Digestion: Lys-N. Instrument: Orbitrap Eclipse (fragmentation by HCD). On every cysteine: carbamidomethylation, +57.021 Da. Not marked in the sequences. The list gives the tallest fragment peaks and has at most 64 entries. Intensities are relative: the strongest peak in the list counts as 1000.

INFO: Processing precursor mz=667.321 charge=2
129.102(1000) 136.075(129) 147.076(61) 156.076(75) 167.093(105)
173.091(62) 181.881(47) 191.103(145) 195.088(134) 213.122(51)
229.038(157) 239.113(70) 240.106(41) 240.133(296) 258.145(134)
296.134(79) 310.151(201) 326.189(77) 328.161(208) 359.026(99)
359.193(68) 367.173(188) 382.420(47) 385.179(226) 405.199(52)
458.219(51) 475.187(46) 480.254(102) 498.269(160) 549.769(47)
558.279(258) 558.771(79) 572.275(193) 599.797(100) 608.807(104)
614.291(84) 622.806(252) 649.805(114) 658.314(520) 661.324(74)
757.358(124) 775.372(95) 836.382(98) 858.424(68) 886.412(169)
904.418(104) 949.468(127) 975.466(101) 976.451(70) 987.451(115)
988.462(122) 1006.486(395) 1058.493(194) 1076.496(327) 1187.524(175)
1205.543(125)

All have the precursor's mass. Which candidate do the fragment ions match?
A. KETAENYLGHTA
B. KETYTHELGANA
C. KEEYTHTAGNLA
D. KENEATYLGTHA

The peptide is KETAENYLGHTA (A). b and y ions with a match: 17 for A, 6 for B, 4 for C and 12 for D.

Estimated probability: 99%
Labelled peaks:
658.31 → parent-18^2
1006.49 → b(9)
1076.50 → y(10)
240.13 → b(2)-18
622.81 → b(11)^2
385.18 → y(4)
328.16 → y(3)
310.15 → y(3)-18
1058.49 → y(10)-18
572.28 → b(10)^2
367.17 → y(4)-18
1187.52 → y(11)-18
886.41 → y(8)-18
498.27 → y(5)
191.10 → y(2)
195.09 → int GH
258.15 → b(2)
136.08 → Y immonium
949.47 → b(8)
1205.54 → y(11)
757.36 → y(7)-18
988.46 → b(9)-18
167.09 → int GH-28
904.42 → y(8)
480.25 → y(5)-18
975.47 → y(9)
836.38 → b(7)
775.37 → y(7)
614.29 → b(11)-17^2
296.13 → int GHT
661.32 → y(6)
239.11 → int HT
359.19 → b(3)
173.09 → y(2)-18